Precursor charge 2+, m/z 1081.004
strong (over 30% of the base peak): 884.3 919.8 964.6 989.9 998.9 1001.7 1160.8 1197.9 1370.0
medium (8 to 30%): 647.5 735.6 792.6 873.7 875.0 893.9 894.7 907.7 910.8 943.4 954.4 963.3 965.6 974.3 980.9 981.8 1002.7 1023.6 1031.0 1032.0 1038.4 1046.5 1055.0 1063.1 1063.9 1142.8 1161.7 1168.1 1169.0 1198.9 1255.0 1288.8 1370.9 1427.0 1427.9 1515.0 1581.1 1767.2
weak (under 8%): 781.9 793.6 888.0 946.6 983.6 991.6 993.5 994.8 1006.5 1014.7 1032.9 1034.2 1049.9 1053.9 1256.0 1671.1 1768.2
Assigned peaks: {"735.6": "y7", "792.6": "y8", "907.7": "y9", "964.6": "y10", "1160.8": "y12", "1288.8": "y13", "1515.0": "y15", "1671.1": "y16", "893.9": "y17^2", "943.4": "y18^2", "647.5": "b5", "873.7": "b7", "1001.7": "b8", "1197.9": "b10", "1255.0": "b11", "1370.0": "b12", "1427.0": "b13", "1581.1": "b15", "1767.2": "b16", "884.3": "b16^2", "919.8": "b17^2", "963.3": "b18^2", "946.6": "y10-18", "1142.8": "y12-18", "983.6": "b8-18", "989.9": "b19-18^2", "998.9": "b19^2 or y19-18^2", "793.6": "y8 M+1", "965.6": "y10 M+1", "1002.7": "b8 M+1", "1161.7": "y12 M+1", "1198.9": "b10 M+1", "1256.0": "b11 M+1", "1370.9": "b12 M+1", "1427.9": "b13 M+1", "1768.2": "b16 M+1"}
Call: FEVDRPEQPVGDGPGWASAF, near certain
Elemental formula: C98H137N25O31; Backbone bonds with an ion: 14 of 19; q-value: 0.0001; Precursor neutral mass: 2159.993 Da; Order not fixed by the main ion series: F1-E2, P6-E7, P9-V10, P14-G15, A19-F20

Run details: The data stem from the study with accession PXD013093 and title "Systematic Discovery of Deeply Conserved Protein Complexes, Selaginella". The sample was prepared from Selaginella moellendorffii. Digestion: trypsin. Measurements were performed with Orbitrap Fusion Lumos as the instrument. Fragment m/z values are accurate only to about 0.5.